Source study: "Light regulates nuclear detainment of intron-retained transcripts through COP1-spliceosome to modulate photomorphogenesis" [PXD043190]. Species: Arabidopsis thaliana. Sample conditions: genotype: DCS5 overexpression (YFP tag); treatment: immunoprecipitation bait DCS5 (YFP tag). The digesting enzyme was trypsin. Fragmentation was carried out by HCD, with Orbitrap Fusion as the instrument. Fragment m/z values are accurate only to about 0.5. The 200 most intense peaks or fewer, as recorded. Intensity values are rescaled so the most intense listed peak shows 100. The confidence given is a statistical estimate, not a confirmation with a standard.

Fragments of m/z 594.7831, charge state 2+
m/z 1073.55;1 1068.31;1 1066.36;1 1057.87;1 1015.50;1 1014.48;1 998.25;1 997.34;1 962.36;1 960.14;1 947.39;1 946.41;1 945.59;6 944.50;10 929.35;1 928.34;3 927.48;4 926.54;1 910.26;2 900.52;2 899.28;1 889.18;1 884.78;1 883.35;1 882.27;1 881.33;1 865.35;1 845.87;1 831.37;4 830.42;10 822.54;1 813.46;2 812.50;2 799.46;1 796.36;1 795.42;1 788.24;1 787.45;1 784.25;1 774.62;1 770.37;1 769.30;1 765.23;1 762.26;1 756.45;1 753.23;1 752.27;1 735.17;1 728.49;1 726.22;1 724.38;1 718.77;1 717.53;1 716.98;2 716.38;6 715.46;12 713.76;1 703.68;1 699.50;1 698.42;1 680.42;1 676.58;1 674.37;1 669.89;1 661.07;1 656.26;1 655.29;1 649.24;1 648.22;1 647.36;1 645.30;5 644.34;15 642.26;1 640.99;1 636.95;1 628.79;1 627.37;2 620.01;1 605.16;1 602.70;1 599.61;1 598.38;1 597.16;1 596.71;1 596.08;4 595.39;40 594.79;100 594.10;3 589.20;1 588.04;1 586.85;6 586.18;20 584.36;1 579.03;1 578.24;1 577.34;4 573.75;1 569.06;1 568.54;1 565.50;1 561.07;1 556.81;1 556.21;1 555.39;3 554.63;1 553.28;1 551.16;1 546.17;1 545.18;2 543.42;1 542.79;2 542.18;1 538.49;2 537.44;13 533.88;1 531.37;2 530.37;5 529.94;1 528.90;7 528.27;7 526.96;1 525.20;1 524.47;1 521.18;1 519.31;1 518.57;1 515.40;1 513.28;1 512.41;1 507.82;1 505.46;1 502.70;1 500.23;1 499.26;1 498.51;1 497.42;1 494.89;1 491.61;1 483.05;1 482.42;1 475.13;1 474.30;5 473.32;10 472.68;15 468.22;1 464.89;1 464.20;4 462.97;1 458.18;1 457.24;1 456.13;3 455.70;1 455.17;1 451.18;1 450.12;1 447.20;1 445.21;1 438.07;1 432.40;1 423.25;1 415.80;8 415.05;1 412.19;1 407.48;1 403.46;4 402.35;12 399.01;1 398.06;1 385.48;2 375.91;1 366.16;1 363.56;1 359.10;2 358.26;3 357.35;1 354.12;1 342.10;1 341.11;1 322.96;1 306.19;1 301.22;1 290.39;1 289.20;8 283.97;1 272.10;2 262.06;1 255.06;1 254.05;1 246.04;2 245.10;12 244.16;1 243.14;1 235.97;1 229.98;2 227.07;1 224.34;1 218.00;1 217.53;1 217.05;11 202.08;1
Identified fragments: y2 +NR = 289.20, y3 +L = 402.35, y4 +K = 530.37, y5 +N = 644.34, y6 +A = 715.46, y6++ = 358.26, y7 +D = 830.42, y7++ = 415.80, y8 +N = 944.50, y8++ = 472.68, y9 +E = 1073.55, y9++ = 537.44, b2 +DE = 245.10, b3 +N = 359.10, b5 +DA = 545.18, b7 +NK = 787.45, b8 +L = 900.52, b9 +N = 1014.48, y2-NH3 = 272.10, y5-NH3 = 627.37, y7-H2O = 812.50, y7-NH3 = 813.46, y8-H2O = 926.54, y8-NH3 = 927.48, b2-H2O = 227.07, b3-H2O = 341.11, b4-H2O = 456.13, b6-NH3 = 642.26, b7-H2O = 769.30, b7-NH3 = 770.37, a2 = 217.05, p-H2O++ = 586.18, y3 13C = 403.46, b4-H2O 13C = 457.24, y4 13C = 531.37, b5 13C = 546.17, y5 13C = 645.30, y6 13C = 716.38, y7 13C = 831.37, y8 13C = 945.59
Matches:
#1 DENDANKLNR, 0.99
PTMs: none
Calculated mass: 1187.5531 Da
Error: -1.2 ppm
Share of listed intensity explained: 41%
Cleavages seen: 9 of 9
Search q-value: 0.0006
Observed mass: 1187.552 Da